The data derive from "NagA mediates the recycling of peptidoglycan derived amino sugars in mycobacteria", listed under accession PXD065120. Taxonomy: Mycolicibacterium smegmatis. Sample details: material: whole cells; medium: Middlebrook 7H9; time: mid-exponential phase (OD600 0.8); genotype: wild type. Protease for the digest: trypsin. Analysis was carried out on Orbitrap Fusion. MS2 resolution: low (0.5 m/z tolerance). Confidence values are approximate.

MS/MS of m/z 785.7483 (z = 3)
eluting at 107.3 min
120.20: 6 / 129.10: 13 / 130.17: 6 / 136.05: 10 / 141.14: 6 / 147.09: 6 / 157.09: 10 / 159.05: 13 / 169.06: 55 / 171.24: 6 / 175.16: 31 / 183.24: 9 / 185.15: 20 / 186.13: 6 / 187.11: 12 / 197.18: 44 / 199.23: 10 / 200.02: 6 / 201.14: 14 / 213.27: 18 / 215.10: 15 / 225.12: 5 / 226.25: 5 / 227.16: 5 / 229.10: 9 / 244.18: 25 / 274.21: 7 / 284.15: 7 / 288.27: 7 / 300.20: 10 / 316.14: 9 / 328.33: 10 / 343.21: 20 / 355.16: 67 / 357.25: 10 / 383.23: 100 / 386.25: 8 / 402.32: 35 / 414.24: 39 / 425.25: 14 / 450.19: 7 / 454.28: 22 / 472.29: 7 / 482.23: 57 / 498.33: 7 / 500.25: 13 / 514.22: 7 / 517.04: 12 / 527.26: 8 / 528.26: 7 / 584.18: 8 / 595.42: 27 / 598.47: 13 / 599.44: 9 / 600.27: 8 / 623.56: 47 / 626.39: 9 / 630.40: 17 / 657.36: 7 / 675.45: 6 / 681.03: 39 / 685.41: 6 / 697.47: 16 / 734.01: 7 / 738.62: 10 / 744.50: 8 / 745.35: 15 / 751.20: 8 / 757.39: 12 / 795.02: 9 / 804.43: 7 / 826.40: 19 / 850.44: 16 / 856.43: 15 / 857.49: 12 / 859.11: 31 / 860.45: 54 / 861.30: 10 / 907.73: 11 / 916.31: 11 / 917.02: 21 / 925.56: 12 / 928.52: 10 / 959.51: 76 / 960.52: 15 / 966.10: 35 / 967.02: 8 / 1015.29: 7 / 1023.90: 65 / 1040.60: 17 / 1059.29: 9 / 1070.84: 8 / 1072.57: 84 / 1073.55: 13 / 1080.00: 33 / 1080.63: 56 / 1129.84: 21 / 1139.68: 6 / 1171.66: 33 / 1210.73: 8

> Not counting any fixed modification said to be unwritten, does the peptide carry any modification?
No modification to report.

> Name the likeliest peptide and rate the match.
PVIDVDQLDDVANRLFGAIER
Est. probability: 99%
Alternative assignments: -

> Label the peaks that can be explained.
| m/z | ion |
|---|---|
| 175.16 | y1 |
| 383.23 | y10^3 |
| 623.56 | y11^2 |
| 681.03 | y12^2 |
| 738.62 | y13^2 |
| 795.02 | y14^2 |
| 859.11 | y15^2 |
| 966.10 | y17^2 |
| 1023.90 | y18^2 |
| 1080.00 | y19^2 |
| 1129.84 | y20^2 |
| 197.18 | b2 |
| 425.25 | b4 |
| 157.09 | y1-H2O |
| 527.26 | y5-H2O |
| 675.45 | y6-NH3 |
| 925.56 | b17-H2O^2 |
| 169.06 | a2 |
| 120.20 | imm(F) |

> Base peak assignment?
For m/z 383.23, the assignment is y10^3: the last 10 residues (ANRLFGAIER), charge 3+.

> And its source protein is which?
SnoaL-like domain-containing protein (MSMEI_2021, I7FZB7), residues 2 to 22.

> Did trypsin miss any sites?
The number of missed sites is 1: after R14.